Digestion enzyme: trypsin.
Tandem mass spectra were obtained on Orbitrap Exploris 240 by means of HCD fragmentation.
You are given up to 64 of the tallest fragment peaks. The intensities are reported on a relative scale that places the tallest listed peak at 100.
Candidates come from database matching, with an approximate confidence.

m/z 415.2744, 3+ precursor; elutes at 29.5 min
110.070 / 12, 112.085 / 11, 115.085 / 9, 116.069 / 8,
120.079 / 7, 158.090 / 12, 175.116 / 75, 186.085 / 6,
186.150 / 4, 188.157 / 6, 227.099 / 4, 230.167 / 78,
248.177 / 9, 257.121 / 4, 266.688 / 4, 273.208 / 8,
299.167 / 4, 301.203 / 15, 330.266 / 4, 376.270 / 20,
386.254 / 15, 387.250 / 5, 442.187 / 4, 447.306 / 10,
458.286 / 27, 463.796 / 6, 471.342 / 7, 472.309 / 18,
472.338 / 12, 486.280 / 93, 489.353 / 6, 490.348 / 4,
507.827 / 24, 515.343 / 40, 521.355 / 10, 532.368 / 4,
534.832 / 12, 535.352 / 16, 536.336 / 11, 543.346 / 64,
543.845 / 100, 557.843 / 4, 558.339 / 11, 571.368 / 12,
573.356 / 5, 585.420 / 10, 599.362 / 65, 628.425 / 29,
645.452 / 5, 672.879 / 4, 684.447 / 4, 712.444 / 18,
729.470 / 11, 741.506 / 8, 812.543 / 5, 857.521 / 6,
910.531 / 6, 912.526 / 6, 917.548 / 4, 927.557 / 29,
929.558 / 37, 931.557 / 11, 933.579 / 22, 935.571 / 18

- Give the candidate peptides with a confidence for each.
    [+229.1629]-ANALIK[+229.1629]R	95%

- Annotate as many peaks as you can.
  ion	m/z
y1	175.12
y2	532.37
y2(2+)	266.69
y3	645.45
y6(2+)	472.31
b1	301.20
b3	486.28
b4	599.36
b5	712.44
b6(2+)	535.35
y1-17	158.09
y2-17	515.34
y3-17	628.43
y4-17	741.51
y5-17	812.54
y6-17(2+)	463.80
a1	273.21
a2	387.25
a3	458.29
a4	571.37
a5	684.45
internal NA	186.09
internal NAL	299.17
internal IK[+229.1629]	471.34
R-17 immonium	112.09
cleaved tag	230.17